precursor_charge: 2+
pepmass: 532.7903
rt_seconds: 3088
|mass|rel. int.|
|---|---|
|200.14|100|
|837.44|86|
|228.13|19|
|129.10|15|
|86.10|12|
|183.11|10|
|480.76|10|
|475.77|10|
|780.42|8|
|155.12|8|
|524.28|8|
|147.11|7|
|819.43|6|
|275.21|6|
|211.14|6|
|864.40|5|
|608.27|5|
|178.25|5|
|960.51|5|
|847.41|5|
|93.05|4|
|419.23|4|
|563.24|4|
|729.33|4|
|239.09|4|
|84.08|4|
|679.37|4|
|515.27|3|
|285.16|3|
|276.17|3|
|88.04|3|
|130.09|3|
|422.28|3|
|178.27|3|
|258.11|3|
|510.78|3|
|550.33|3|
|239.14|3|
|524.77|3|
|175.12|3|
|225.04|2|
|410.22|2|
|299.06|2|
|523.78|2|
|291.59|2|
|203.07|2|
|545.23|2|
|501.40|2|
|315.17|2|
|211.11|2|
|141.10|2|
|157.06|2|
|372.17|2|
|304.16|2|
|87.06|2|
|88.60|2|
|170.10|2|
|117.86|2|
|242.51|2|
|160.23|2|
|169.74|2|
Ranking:
#1 NIGTEQFKK (high, 99%)
Modified residues: none
Chemical formula: C47H77N13O15
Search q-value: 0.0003
Observed mass: 1063.566 Da
Order not shown by the fragments: none
Ion assignments: 147.11: y1, 275.21: y2, 422.28: y3, 550.33: y4, 679.37: y5, 780.42: y6, 837.44: y7, 419.23: y7++, 475.77: y8++, 228.13: b2, 285.16: b3, 129.10: y1-H2O, 130.09: y1-NH3, 819.43: y7-H2O, 410.22: y7-H2O++, 211.11: b2-NH3, 87.06: a1, 200.14: a2, 524.28: parent-NH3++, 258.11: int EQ, 276.17: int FK, 84.08: immonium K-NH3, 86.10: immonium L/I

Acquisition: Sample details: organism: Saccharomyces cerevisiae. Proteins were subjected to digestion with trypsin. Fragmentation was done with HCD.